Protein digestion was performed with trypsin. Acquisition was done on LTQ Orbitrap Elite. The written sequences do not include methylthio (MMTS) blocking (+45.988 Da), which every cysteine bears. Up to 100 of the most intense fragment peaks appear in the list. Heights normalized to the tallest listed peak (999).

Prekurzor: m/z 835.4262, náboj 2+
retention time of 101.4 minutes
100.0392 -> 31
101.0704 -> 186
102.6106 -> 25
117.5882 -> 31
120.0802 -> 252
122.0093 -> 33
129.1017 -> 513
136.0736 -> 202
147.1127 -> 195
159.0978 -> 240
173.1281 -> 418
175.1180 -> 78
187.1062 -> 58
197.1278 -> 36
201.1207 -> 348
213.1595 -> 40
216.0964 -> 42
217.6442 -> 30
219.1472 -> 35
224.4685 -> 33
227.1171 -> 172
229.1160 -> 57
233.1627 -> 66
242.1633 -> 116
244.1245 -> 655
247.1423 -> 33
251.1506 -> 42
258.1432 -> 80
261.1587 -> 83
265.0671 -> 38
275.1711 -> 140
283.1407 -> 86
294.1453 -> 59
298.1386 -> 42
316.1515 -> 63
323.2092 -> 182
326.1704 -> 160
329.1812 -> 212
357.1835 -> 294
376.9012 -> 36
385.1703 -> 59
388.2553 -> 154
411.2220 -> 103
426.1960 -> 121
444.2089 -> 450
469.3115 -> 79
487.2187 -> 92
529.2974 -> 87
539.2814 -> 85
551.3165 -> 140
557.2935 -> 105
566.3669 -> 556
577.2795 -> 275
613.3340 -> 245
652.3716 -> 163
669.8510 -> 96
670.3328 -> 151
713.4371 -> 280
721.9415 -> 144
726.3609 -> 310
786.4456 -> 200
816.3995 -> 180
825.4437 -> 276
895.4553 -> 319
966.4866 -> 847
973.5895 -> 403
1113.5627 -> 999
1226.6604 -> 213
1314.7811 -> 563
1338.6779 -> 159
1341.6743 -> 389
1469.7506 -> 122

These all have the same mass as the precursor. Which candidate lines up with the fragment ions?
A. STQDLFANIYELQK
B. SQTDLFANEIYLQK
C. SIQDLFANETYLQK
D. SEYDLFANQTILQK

Choice C, SIQDLFANETYLQK.

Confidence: secure, 99%
Labelled peaks:
Imm-Q: 101.0704
Imm-F: 120.0802
y1-H2O: 129.1017
Imm-Y: 136.0736
y1: 147.1127
a2: 173.1281
b2: 201.1207
int. DL: 229.1160
int. LF-CO: 233.1627
y2-NH3: 258.1432
int. LF: 261.1587
y2: 275.1711
b3: 329.1812
y3: 388.2553
b4-H2O: 426.1960
b4: 444.2089
a5: 529.2974
b5-H2O: 539.2814
y4: 551.3165
b5: 557.2935
y5: 652.3716
y12-H2O²⁺: 726.3609
y7: 895.4553
y8: 966.4866
y9: 1113.5627
y10: 1226.6604
y11: 1341.6743
y12: 1469.7506